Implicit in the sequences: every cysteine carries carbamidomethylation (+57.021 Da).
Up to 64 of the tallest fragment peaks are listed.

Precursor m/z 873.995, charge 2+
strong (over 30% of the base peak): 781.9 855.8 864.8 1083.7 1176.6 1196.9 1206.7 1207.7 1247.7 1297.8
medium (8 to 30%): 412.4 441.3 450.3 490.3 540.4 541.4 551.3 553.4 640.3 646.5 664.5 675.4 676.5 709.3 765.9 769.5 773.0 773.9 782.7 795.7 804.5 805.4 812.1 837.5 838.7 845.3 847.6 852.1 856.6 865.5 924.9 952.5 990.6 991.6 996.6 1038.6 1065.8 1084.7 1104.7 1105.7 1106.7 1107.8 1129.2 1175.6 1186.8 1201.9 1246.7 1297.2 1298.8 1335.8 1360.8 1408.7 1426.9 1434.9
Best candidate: ALK[Label:13C(6)15N(2)]ETLSNIEVEVSAK[Label:13C(6)15N(2)]
Confidence: 99%
Mods: a heavy SILAC label on K3 and a heavy SILAC label on K16
Elemental formula: C63[13C]12H131N15[15N]4O27
Explained intensity: 49%
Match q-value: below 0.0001
Protein's organism: Staphylococcus aureus
Stretches of unproven order: A1-L2, N8-I9, S14-K16
Peak labels: 412.4 y(4)+, 450.3 b(4)+, 541.4 y(5)+, 551.3 b(5)+, 640.3 y(6)+, 646.5 b(6)-H2O+, 664.5 b(6)+, 769.5 y(7)+, 781.9 y(14)++, 847.6 b(8)-H2O+, 864.8 precursor-H2O++, 996.6 y(9)+, 1083.7 y(10)+, 1084.7 y(10)+ iso1, 1196.9 y(11)+, 1206.7 b(11)+, 1207.7 b(11)+ iso1, 1297.8 y(12)+, 1298.8 y(12)+ iso1, 1335.8 b(12)+, 1426.9 y(13)+, 1434.9 b(13)+

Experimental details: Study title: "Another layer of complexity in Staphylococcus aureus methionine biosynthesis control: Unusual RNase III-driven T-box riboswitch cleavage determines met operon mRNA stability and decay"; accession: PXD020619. In terms of species, the sample is from Staphylococcus aureus subsp. aureus str. Newman. The digestion used trypsin. The experiment used CID for fragmentation. Low-resolution MS/MS; allow 0.5 m/z on fragment masses.